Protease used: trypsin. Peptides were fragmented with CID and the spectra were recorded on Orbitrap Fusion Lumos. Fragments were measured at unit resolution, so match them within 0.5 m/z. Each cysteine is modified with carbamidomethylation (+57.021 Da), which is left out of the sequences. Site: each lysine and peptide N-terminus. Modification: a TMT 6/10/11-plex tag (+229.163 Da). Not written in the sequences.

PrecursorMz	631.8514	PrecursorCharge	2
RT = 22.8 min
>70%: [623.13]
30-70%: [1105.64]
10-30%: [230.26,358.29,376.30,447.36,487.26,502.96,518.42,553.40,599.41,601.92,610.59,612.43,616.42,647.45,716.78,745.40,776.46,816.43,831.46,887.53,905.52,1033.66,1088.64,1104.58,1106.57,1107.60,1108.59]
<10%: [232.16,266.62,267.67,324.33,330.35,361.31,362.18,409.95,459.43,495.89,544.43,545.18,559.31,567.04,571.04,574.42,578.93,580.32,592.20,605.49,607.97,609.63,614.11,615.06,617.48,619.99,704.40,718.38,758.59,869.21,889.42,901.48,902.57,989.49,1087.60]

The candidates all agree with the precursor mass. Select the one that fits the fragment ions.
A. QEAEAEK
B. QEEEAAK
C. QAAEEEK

B

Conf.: secure
Explained peaks:
623.13,precursor-H2O++
905.52,y6
776.46,y5
518.42,y3
599.41,b3-NH3
745.40,b4
487.26,b2
887.53,b6 or y6-H2O
376.30,y1
447.36,y2
647.45,y4
616.42,b3
358.29,b1
816.43,b5
324.33,y4++
330.35,a1
758.59,y5-H2O
459.43,a2